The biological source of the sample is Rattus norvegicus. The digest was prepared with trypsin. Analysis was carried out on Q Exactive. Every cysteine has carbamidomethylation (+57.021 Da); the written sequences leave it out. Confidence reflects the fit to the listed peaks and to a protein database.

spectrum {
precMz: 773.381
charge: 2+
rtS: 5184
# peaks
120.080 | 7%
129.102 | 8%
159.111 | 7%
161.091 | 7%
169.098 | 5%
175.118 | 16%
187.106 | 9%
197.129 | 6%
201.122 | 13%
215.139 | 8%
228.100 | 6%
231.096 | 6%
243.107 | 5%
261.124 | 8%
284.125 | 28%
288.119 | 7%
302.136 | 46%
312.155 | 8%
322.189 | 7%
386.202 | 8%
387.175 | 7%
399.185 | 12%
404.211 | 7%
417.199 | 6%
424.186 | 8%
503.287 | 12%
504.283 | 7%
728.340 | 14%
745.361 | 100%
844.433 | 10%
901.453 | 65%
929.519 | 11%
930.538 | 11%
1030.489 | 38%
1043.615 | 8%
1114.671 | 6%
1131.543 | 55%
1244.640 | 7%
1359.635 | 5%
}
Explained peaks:
- 175.118: y1
- 322.189: y2
- 745.361: y5
- 844.433: y6
- 901.453: y7
- 1030.489: y8
- 1131.543: y9
- 1244.640: y10
- 1359.635: y11
- 187.106: b2
- 302.136: b3
- 728.340: y5-NH3
- 169.098: b2-H2O
- 284.125: b3-H2O
- 159.111: a2
- 197.129: VP internal
- 215.139: LT internal
- 231.096: TE internal
- 261.124: PY internal
- 288.119: TEG internal
- 417.199: SDLT internal
- 424.186: PYY internal
- 120.080: immonium F
Plausible peptides:
1. VSDLTEGVPYYFR [99%]
Chemical formula: C72H104N16O22
Calculated monoisotopic mass: 1544.7511 Da
Explained intensity: 78%
Cleavages seen: 9 of 12
Source protein: Titin (Ttn, A0A8I5ZUN3)
Residues: 28834-28846
Protein's organism: Rattus norvegicus
Observed mass: 1544.747 Da
Order not fixed by the main ion series: V1-S2, P9-Y11